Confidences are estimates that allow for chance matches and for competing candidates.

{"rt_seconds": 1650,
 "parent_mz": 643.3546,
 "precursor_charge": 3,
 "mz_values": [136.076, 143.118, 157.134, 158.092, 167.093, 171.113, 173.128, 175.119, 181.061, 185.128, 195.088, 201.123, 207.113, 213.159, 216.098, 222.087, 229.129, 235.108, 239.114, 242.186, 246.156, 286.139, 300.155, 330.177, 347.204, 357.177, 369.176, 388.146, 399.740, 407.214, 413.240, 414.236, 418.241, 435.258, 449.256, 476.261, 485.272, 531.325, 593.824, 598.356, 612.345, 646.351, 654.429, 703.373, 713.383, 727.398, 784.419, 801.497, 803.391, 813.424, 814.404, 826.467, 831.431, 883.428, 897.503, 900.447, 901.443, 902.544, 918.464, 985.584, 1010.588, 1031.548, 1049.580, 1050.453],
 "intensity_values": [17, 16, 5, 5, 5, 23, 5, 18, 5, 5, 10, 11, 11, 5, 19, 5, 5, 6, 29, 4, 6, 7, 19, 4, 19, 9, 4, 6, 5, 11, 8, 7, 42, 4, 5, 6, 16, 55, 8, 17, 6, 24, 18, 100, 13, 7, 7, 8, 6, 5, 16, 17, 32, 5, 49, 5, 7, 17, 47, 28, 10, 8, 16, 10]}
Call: VAELKGDIALSQGDIATAR
Confidence: 99%
Mods: none | Elemental formula: C82H142N24O29 | Bond coverage: 16 of 18 | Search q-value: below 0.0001 | Taxon: Aliivibrio salmonicida | Stretches of unproven order: V1-A2, K5-G6
Fragment assignments: a2 at 143.118 | internal-IA-CO at 157.134 | y1-NH3 at 158.092 | b2 at 171.113 | internal-LS-CO at 173.128 | y1 at 175.119 | internal-IA at 185.128 | internal-LS at 201.123 | internal-SQ at 216.098 | y2-NH3 at 229.129 | internal-LK at 242.186 | y2 at 246.156 | internal-GDI at 286.139 | b3 at 300.155 | y3-NH3 at 330.177 | y3 at 347.204 | internal-GDIA at 357.177 | internal-SQGD at 388.146 | y8-H2O++ at 407.214 | b4 at 413.240 | internal-LKGD at 414.236 | y4 at 418.241 | b9++ at 449.256 | y5 at 531.325 | b6 at 598.356 | y6 at 646.351 | y7 at 703.373 | b7 at 713.383 | y8-H2O at 813.424 | y8-NH3 at 814.404 | b8 at 826.467 | y8 at 831.431 | b9 at 897.503 | y9-H2O at 900.447 | y9-NH3 at 901.443 | y9 at 918.464 | b10 at 1010.588 | y10 at 1031.548
Likely also present: THM[Oxidation]TFPVLLGR (2+, m/z 644.35): b2 at 239.114 | y6 at 654.429 | y7 at 801.497 | y8 at 902.544 | y9 at 1049.580

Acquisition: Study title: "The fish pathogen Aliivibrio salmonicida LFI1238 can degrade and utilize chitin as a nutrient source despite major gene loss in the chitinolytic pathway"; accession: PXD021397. The sample comes from Aliivibrio salmonicida LFI1238. Digestion of the proteins employed trypsin. Fragmentation: HCD; instrument: Q Exactive.